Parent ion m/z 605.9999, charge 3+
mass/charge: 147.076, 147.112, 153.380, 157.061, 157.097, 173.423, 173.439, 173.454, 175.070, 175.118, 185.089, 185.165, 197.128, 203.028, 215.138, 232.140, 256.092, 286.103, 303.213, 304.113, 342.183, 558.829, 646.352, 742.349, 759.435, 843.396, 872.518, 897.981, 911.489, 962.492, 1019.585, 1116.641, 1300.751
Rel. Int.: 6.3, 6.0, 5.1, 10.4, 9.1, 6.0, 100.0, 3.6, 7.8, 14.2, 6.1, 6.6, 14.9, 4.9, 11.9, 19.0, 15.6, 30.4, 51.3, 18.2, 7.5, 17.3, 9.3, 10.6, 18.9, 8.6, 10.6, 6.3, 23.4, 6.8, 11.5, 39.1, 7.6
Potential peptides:
  SSEIVSPPFILDIDKR 99%
Modified residues: none
Formula: C82H134N20O26
Matched intensity: 48%
Protein match: Stage 0 sporulation protein A homolog (CD630_17820, Q186Z2)
Residues: 143-158
Precursor neutral mass: 1814.978 Da
Fragment annotation: 147.08 -> a2; 157.06 -> b2-H2O; 175.07 -> b2; 175.12 -> y1; 286.10 -> b3-H2O; 303.21 -> y2; 304.11 -> b3; 342.18 -> internal-PPF; 558.83 -> y9++; 646.35 -> y5; 759.44 -> y6; 872.52 -> y7; 1019.59 -> y8; 1116.64 -> y9

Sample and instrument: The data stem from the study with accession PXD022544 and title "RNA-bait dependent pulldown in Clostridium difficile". Source species: Clostridioides difficile 630. Sample conditions: strain: 630; material: cell lysate; extract: RNA-bait pull-down eluate (streptavidin beads). Digestion: trypsin. Acquisition: HCD on Orbitrap Fusion.